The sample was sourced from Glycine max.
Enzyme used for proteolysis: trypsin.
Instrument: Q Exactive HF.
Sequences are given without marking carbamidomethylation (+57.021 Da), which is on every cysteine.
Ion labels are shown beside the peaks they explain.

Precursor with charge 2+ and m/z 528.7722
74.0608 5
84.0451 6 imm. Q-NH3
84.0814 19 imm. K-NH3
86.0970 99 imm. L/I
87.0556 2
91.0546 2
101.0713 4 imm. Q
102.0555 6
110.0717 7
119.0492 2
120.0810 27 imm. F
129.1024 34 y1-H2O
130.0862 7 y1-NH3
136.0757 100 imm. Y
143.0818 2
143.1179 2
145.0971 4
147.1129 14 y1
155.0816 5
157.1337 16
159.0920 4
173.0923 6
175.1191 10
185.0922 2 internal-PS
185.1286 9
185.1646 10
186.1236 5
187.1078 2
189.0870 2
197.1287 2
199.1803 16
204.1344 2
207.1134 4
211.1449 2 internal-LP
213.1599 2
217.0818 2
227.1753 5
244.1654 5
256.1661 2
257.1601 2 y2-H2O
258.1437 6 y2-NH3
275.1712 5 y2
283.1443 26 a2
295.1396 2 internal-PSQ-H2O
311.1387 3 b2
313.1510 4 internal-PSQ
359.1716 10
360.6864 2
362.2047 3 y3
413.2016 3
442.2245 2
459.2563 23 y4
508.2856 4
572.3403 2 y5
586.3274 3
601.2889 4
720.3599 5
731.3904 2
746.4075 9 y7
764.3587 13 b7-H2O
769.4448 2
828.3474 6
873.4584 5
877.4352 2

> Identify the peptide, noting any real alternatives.
1) YFSSLPSQK 99%